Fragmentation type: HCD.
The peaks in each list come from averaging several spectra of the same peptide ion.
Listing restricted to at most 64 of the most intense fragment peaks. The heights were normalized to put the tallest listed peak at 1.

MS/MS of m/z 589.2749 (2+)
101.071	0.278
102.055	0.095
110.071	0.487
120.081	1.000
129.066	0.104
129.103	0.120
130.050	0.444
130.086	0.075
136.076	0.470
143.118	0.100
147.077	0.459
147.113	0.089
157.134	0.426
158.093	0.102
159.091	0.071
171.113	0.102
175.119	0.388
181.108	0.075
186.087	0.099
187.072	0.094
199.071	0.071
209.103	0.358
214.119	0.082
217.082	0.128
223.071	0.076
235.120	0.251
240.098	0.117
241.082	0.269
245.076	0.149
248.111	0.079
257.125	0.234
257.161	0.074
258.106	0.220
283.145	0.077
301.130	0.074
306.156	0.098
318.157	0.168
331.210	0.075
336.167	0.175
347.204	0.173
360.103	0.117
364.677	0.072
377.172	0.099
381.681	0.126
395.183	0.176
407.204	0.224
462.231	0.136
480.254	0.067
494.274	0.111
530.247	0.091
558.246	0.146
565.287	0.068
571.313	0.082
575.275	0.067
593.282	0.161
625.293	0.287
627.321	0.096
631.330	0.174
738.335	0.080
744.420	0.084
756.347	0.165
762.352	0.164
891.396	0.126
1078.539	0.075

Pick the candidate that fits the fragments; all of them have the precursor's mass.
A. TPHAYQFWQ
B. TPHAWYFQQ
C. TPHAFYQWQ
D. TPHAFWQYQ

(B)

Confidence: 99%
Peaks accounted for: Q immonium = 101.071, H immonium = 110.071, F immonium = 120.081, y1-H2O = 129.066, y1-NH3 = 130.050, Y immonium = 136.076, y1 = 147.077, W immonium = 159.091, a2 = 171.113, y2-H2O = 257.125, y2-NH3 = 258.106, internal-PHA = 306.156, b3-H2O = 318.157, b3 = 336.167, internal-HAW = 395.183, b4 = 407.204, internal-HAWY = 558.246, a5 = 565.287, b5-H2O = 575.275, b5 = 593.282, b6-H2O = 738.335, b6 = 756.347